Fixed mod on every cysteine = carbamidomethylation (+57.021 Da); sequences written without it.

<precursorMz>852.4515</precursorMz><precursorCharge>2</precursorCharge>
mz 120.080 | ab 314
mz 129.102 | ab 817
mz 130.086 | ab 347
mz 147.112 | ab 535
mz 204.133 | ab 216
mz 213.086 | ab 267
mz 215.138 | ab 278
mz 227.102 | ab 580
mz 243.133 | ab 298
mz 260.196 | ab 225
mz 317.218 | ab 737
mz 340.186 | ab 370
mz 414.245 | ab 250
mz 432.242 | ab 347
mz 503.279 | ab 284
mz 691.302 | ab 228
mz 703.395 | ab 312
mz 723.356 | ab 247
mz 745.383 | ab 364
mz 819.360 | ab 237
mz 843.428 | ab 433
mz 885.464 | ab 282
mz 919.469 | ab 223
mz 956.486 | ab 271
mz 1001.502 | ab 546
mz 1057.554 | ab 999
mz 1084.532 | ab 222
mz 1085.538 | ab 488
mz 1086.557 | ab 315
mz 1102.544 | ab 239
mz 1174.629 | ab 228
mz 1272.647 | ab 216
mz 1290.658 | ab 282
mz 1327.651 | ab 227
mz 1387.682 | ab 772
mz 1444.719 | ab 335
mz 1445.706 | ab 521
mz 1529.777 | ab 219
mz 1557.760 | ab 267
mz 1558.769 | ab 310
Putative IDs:
  RKEPEVFDTVADGLK | very high
Modifications: none
Calculated monoisotopic mass: 1702.8890 Da
Explained intensity: 59%
Backbone bonds with an ion: 8 of 14
Taxon: Mytilus edulis
Stretches of unproven order: R1-E3, P4-D8
Explained peaks:
m/z 147.112: y1
m/z 260.196: y2
m/z 317.218: y3
m/z 432.242: y4
m/z 503.279: y5
m/z 703.395: y7
m/z 1290.658: y12
m/z 414.245: b3
m/z 1001.502: b8
m/z 1102.544: b9
m/z 1272.647: b11
m/z 1387.682: b12
m/z 1444.719: b13
m/z 1557.760: b14
m/z 129.102: y1-18
m/z 130.086: y1-17
m/z 1529.777: y14-18
m/z 1084.532: b9-18
m/z 1085.538: b9-17
m/z 227.102: int(EP)
m/z 120.080: Imm-F
m/z 1558.769: b14 isotope

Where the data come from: Sample from Mytilus edulis. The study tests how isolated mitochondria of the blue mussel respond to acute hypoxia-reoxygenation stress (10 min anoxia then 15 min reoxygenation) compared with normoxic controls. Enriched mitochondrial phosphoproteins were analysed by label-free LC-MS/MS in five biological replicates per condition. Sample conditions: material: digestive gland mitochondria; extract: phosphoprotein enrichment; treatment: hypoxia-reoxygenation (10 min anoxia, 15 min reoxygenation). Digestion enzyme: trypsin. Analysis was carried out on Q Exactive.